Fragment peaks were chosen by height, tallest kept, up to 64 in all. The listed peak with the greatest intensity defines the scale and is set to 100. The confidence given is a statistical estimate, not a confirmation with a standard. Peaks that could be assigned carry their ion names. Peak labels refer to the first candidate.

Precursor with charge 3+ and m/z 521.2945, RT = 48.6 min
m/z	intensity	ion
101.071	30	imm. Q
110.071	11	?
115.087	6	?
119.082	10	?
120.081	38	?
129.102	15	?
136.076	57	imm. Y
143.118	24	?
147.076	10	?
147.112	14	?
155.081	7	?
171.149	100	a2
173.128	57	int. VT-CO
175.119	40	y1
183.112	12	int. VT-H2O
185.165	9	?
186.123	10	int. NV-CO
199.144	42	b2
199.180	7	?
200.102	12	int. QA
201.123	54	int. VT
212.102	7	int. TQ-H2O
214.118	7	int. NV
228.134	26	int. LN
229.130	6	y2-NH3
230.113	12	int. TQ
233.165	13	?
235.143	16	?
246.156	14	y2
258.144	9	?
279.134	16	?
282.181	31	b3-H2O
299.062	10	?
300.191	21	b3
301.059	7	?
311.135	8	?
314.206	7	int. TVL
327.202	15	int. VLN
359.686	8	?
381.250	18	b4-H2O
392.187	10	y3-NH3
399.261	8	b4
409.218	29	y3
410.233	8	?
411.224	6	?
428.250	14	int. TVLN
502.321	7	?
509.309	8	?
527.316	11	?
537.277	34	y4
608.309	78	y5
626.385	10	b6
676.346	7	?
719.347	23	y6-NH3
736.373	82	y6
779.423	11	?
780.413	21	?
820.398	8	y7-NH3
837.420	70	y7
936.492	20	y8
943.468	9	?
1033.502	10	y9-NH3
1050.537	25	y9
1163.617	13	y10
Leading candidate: VVTVLNVTQAQYAR
Assignment confidence: high, 99%
PTMs: none; Calculated monoisotopic mass: 1560.8624 Da; Matched intensity: 76%; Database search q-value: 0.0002; Residues whose order the peaks leave open: none

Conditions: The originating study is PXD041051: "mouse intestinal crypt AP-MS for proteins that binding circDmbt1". This one is from Mus musculus. Protein cleavage by trypsin. Spectra were acquired by HCD fragmentation; the instrument was Q Exactive.